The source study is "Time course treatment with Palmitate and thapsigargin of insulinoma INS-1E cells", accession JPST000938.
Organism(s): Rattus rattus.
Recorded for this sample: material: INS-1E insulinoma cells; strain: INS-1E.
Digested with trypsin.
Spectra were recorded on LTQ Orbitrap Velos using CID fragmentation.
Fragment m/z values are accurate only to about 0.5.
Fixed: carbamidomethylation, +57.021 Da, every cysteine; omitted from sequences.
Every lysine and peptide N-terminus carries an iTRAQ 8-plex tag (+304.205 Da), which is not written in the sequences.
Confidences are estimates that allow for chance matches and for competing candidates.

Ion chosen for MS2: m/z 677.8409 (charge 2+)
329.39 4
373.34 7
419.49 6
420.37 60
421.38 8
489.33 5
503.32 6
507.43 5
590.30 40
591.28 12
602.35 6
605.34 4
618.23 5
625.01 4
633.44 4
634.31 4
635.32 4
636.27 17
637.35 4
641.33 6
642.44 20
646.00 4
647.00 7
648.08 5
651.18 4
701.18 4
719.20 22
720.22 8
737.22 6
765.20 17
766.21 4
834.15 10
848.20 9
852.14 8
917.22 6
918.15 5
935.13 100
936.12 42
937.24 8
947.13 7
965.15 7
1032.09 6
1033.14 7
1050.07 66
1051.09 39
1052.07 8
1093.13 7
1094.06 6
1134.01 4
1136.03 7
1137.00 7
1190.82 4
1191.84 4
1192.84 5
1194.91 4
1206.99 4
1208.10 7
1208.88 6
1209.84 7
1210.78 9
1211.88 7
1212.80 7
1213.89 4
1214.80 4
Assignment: DSEESLQSR (prob. 0.99)
Molecular formula: C47[13C]7H91N16[15N]O23
Calculated mass: 1353.6679 Da
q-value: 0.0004
Measured neutral mass: 1353.667 Da
Stretches of unproven order: L6-R9
Peaks accounted for: 420.37: b1 | 421.38: b1 isotope | 590.30: y5 | 591.28: y5 isotope | 618.23: b3-H2O | 636.27: b3 | 637.35: b3 isotope | 701.18: y6-H2O | 719.20: y6 | 720.22: y6 isotope | 737.22: a4 | 765.20: b4 | 766.21: b4 isotope | 834.15: b5-H2O | 848.20: y7 | 852.14: b5 | 917.22: y8-H2O | 935.13: y8 | 936.12: y8 isotope